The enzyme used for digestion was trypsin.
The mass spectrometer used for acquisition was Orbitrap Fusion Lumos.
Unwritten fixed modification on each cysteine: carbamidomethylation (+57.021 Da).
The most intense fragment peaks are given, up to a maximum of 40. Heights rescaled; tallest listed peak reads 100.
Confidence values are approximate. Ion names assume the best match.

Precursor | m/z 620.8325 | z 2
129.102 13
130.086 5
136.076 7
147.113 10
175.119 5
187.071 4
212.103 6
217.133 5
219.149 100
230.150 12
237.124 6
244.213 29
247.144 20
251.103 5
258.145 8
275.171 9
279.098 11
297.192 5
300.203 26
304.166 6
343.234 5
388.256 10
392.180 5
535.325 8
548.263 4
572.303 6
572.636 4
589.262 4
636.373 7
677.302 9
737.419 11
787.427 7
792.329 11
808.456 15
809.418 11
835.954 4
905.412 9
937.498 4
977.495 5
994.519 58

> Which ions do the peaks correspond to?
147.113,y1
275.171,y2
388.256,y3
535.325,y4
636.373,y5
737.419,y6
808.456,y7
937.498,y8
994.519,y9
247.144,b2
304.166,b3
129.102,y1-H2O
130.086,y1-NH3
258.145,y2-NH3
977.495,y9-NH3
219.149,a2
187.071,int. GE

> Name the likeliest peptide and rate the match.
FVGEATTFLQK (0.99)

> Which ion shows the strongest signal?
The peak at m/z 219.149 belongs to a2, i.e. the first 2 residues (FV), charge 1+, minus CO.